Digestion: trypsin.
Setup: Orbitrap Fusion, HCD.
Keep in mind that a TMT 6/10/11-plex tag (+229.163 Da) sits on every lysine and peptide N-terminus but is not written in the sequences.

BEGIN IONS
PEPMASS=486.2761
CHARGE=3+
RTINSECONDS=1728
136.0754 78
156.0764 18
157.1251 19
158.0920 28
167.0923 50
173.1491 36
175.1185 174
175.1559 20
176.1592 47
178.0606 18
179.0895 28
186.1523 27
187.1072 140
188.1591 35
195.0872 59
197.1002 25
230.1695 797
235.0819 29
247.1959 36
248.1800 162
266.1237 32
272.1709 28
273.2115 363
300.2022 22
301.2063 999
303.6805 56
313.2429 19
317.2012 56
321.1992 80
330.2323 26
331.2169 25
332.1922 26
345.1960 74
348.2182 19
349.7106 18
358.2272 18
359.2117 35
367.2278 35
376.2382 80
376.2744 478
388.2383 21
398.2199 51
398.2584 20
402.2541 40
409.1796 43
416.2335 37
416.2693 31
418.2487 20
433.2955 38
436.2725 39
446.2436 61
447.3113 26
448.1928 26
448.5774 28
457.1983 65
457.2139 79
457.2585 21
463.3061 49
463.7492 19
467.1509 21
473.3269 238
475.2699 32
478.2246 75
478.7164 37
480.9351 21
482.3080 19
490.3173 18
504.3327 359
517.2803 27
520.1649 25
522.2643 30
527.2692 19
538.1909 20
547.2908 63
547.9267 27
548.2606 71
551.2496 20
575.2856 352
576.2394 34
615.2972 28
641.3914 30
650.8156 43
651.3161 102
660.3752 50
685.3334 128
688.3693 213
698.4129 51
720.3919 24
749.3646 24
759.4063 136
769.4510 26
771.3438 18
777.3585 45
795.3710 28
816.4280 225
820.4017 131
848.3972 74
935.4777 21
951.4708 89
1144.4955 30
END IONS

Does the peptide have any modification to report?
The answer is no.

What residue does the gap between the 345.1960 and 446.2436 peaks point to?
Delta = 101.0476; match: threonine (T) (residue mass 101.0477).

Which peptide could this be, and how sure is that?
DTELAGHQK
Reliability: confident
Other candidates: none close

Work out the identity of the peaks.
cleaved tag 230.1695, y1 376.2744, y2 504.3327, b3 575.2856, b6 816.4280, b4 688.3693, b5 759.4063, y3²⁺ 321.1992, b1 345.1960, a3 547.2908, b2 446.2436, a1 317.2012, y4 698.4129, a4 660.3752, internal AGH 266.1237, y3 641.3914, y5 769.4510, b7-H2O 935.4777, a2 418.2487, y4²⁺ 349.7106

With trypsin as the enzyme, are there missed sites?
Zero missed sites.

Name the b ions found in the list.
b1, b2, b3, b4, b5 and b6.